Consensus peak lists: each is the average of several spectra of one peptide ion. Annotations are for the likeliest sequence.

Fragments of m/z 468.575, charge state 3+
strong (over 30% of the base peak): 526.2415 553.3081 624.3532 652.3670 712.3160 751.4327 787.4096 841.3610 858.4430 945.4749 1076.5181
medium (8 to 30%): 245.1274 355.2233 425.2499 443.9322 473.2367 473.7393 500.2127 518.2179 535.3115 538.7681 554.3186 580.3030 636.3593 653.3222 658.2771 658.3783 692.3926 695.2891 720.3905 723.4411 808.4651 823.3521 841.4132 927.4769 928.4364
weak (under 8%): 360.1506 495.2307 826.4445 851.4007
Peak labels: 245.13 (internal LM), 360.15 (internal DLM), 425.25 (y3), 473.24 (y8++), 473.74 (y8++ 13C), 500.21 (internal YAQH), 538.77 (y9++), 553.31 (y4), 554.32 (y4 13C), 624.35 (y5), 787.41 (y6), 841.41 (y7-NH3), 851.40 (b8), 858.44 (y7), 927.48 (y8-H2O), 928.44 (y8-NH3), 945.47 (y8), 1076.52 (y9)
What it could be:
1. VDLMSAYAQHLR, 99%
Chemical formula: C61H98N18O18S; Backbone bonds with an ion: 7 of 11

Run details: The sample material stems from Zea mays. The fragments were produced by CID.